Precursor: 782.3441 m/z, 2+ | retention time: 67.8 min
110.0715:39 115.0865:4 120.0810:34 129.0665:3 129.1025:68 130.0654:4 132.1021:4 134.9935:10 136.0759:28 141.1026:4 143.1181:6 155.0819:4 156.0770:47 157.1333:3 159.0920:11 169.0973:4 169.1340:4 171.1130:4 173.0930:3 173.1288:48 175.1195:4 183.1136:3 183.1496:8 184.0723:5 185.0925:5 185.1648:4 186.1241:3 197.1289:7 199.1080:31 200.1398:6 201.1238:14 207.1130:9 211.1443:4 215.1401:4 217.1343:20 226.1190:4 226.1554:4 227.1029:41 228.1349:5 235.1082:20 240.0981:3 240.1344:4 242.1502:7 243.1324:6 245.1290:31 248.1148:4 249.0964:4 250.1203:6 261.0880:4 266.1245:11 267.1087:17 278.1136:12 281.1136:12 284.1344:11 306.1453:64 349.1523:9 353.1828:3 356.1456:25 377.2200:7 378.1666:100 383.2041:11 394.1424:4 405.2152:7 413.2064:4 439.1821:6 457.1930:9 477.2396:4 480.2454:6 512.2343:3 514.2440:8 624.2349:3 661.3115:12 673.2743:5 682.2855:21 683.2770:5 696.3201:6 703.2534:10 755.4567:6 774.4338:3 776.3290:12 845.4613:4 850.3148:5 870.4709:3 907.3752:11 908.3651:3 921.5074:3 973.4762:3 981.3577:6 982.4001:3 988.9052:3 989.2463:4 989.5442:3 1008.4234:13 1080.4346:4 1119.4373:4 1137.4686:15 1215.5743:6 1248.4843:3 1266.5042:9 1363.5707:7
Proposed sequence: SLPEETMDFMVQH
Probability correct: 0.99
Alternative assignments: none found
Chemical formula: C67H102N16O23S2; Monoisotopic mass: 1562.6745 Da; Bonds covered: 11 of 12; Protein match: Sulfotransferase 1A3 (SULT1A3, P0DMM9); Position in protein: 214-226; Species: Homo sapiens; Measured neutral mass: 1562.674 Da
Peaks accounted for: imm H (110.0715), imm F (120.0810), y1 (156.0770), a2 (173.1288), b2-H2O (183.1136), b2 (201.1238), y2-H2O (266.1245), y2-NH3 (267.1087), y2 (284.1344), internal PEE (356.1456), y3 (383.2041), internal MDF (394.1424), internal PEET (457.1930), y4 (514.2440), y5 (661.3115), y11-H2O^2+ (673.2743), y11^2+ (682.2855), y6 (776.3290), y7 (907.3752), y8 (1008.4234), y9 (1137.4686), y10-H2O (1248.4843), y10 (1266.5042), y11 (1363.5707)

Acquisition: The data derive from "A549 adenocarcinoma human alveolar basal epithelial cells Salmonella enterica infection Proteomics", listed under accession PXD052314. The study's record names Escherichia coli and Homo sapiens. Proteolytic digestion was not part of the sample preparation. MS2 spectra: HCD, acquired on Orbitrap Exploris 480.